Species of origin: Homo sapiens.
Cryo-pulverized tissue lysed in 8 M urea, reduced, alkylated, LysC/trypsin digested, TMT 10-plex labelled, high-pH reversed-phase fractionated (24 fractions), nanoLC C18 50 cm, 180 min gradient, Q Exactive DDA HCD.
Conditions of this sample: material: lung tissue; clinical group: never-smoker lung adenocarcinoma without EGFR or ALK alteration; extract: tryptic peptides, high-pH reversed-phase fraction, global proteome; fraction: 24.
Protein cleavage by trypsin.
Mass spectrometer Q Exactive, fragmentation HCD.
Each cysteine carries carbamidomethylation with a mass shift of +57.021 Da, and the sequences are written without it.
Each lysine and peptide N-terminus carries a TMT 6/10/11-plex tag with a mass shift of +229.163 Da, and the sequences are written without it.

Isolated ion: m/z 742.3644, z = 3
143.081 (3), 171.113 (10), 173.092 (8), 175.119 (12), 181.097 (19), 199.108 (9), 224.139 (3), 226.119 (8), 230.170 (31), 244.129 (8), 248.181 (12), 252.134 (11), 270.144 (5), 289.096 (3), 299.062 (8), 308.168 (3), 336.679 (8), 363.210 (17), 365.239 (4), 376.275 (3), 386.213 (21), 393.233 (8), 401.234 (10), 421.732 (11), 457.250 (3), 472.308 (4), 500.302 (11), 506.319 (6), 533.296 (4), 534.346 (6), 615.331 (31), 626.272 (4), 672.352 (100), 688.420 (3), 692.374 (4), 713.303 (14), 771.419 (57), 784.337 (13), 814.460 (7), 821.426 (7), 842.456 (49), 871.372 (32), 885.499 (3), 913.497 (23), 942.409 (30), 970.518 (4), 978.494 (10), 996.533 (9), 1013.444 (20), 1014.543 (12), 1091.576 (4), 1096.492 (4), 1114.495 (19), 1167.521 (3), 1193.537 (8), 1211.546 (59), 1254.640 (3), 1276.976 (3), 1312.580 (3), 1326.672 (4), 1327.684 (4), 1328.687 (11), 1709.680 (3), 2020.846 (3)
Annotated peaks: 175.119: y1 +R, 626.272: y4 +CQY, 713.303: y5 +S, 784.337: y6 +A, 871.372: y7 +S, 942.409: y8 +A, 1013.444: y9 +A, 1114.495: y10 +T, 1211.546: y11 +P, 401.234: b2 +GN, 500.302: b3 +V, 615.331: b4 +D, 672.352: b5 +G, 771.419: b6 +V, 842.456: b7 +A, 913.497: b8 +A, 1014.543: b9 +T, 1096.492: y10-H2O, 1193.537: y11-H2O, 996.533: b9-H2O, 472.308: a3, 814.460: a7, 885.499: a8, 143.081: internal AA, 171.113: internal VA, 173.092: internal AT, 181.097: internal TP-H2O, 199.108: internal TP, 226.119: internal AAT-H2O, 244.129: internal AAT, 252.134: internal ATP-H2O, 270.144: internal ATP, 289.096: internal CQ, 230.170: whole tag
Peptide call: GNVDGVAATPTAASASCQYR
Estimated probability: 99%
Modified residues: only the fixed ones | Elemental formula: C89[13C]4H150N27[15N]O33S | Mass error: -1.4 ppm | Intensity explained: 78% | Bond coverage: 16 of 19 | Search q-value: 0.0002 | Precursor neutral mass: 2224.071 Da | Order not shown by the fragments: G1-N2, C17-Y19